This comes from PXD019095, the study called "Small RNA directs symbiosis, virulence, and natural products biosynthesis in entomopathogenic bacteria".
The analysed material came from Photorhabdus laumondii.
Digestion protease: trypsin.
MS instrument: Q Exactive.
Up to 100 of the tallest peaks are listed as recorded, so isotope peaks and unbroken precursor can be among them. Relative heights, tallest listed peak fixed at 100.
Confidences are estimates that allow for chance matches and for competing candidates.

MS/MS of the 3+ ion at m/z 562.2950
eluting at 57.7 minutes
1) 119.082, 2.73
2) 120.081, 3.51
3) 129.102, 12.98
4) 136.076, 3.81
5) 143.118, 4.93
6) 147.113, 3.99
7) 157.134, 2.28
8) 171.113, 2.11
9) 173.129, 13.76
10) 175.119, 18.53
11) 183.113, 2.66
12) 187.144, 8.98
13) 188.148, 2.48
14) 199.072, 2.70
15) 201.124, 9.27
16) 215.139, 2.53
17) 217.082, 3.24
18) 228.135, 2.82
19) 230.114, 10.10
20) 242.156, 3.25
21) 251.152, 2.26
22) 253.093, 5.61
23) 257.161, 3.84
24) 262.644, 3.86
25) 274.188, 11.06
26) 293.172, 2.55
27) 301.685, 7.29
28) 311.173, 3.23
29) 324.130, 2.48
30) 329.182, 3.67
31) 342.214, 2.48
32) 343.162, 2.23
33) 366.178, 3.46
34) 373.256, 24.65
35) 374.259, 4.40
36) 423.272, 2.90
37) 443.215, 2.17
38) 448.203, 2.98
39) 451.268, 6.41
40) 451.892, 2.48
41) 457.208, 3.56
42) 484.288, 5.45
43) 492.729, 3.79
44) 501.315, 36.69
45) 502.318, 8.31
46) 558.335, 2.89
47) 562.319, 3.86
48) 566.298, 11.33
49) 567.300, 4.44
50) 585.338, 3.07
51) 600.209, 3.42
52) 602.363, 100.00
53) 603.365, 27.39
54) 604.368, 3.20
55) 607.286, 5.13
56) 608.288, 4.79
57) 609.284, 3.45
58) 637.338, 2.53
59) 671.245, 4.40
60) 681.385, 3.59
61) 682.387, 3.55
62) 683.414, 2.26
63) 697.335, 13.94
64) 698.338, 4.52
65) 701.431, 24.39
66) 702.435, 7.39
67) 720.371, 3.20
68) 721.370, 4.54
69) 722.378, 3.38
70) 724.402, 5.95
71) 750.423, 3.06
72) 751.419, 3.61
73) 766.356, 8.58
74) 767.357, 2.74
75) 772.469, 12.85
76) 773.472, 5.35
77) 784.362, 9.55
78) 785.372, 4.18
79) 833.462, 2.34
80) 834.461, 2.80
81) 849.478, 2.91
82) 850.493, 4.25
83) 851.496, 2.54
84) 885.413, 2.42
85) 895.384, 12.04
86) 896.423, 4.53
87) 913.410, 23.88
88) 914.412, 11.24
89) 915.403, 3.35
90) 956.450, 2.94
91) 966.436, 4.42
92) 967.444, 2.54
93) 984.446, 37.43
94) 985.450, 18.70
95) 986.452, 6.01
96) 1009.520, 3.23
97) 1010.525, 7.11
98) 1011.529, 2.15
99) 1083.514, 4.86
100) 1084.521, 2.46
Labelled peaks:
m/z 175.119: y1
m/z 274.188: y2
m/z 373.256: y3
m/z 501.315: y4
m/z 602.363: y5
m/z 301.685: y5(2+)
m/z 701.431: y6
m/z 772.469: y7
m/z 201.124: b2
m/z 451.268: b4
m/z 566.298: b5
m/z 697.335: b6
m/z 784.362: b7
m/z 913.410: b8
m/z 457.208: b8(2+)
m/z 984.446: b9
m/z 492.729: b9(2+)
m/z 1083.514: b10
m/z 257.161: y2-NH3
m/z 484.288: y4-NH3
m/z 585.338: y5-NH3
m/z 293.172: y5-NH3(2+)
m/z 683.414: y6-H2O
m/z 342.214: y6-H2O(2+)
m/z 183.113: b2-H2O
m/z 766.356: b7-H2O
m/z 448.203: b8-H2O(2+)
m/z 966.436: b9-H2O
m/z 173.129: a2
m/z 423.272: a4
m/z 885.413: a8
m/z 956.450: a9
m/z 143.118: int AV-CO
m/z 171.113: int AV
m/z 199.072: int SE-H2O
m/z 217.082: int SE
m/z 228.135: int QV
m/z 230.114: int TQ
m/z 251.152: int IH
m/z 253.093: int HD
m/z 311.173: int VTQ-H2O
m/z 329.182: int VTQ
m/z 366.178: int IHD
m/z 374.259: y3 13C
m/z 502.318: y4 13C
m/z 567.300: b5 13C
m/z 603.365: y5 13C
m/z 604.368: y5 13C2
m/z 698.338: b6 13C
m/z 702.435: y6 13C
m/z 767.357: b7-H2O 13C
m/z 773.472: y7 13C
m/z 785.372: b7 13C
m/z 914.412: b8 13C
m/z 915.403: b8 13C2
m/z 967.444: b9-H2O 13C
m/z 985.450: b9 13C
m/z 986.452: b9 13C2
m/z 1084.521: b10 13C
Top candidate: SLIHDMSEAVTQVVR, 99%
Elemental formula: C71H121N21O24S
Calculated mass: 1683.8614 Da
Precursor error: +1.0 ppm
Bond coverage: 12 of 14
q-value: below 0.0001
Protein match: Serine/threonine transporter SstT (sstT, Q7N0A2)
Location: 171-185
Organism: Photorhabdus laumondii
Order taken from the database: S1-L2, I3-H4
Probable second peptide in the scan: TIADHVLVIIGNSAMK/3 at m/z 561.32, with y1 147.113, b2 215.139, y6 607.286, b6 637.338, y7 720.371, b7 750.423, y8 833.462, b8 849.478